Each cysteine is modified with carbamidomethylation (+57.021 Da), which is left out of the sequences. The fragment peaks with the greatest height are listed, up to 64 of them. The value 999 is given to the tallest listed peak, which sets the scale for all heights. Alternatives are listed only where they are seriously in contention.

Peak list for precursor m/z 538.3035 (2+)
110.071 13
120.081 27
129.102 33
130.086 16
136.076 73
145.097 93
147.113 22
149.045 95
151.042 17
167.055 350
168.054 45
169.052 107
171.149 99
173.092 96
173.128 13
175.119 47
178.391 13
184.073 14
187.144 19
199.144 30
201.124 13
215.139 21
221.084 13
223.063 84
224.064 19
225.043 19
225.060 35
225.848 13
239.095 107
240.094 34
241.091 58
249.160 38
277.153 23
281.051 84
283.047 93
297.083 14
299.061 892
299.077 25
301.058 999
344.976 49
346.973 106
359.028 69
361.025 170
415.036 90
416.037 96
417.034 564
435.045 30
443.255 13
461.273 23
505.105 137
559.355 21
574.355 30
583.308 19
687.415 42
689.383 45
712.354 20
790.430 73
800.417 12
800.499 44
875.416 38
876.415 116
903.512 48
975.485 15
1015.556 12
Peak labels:
y1	147.113
y4	461.273
y5	574.355
y6	689.383
y7	790.430
y8	903.512
b2	173.092
y1-H2O	129.102
y1-NH3	130.086
a2	145.097
Peptide call: TALTDLSNLK - highly likely
Mods: none | Chemical formula: C46H82N12O17 | Theoretical neutral mass: 1074.5921 Da | Mass error: +0.3 ppm | Intensity explained: 8% | Backbone bonds with an ion: 6 of 9 | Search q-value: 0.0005 | Protein's organism: Phaffia rhodozyma | Neutral mass: 1074.592 Da | Order not fixed by the main ion series: T1-A2, S7-L9

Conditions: Taxonomy: Phaffia rhodozyma. Conditions of this sample: strain: CBS 6938; material: cells; time: 12 h culture; extract: K-ε-GG ubiquitin remnant peptide enrichment. The digestion used trypsin. MS2 spectra: HCD, acquired on Q Exactive HF-X.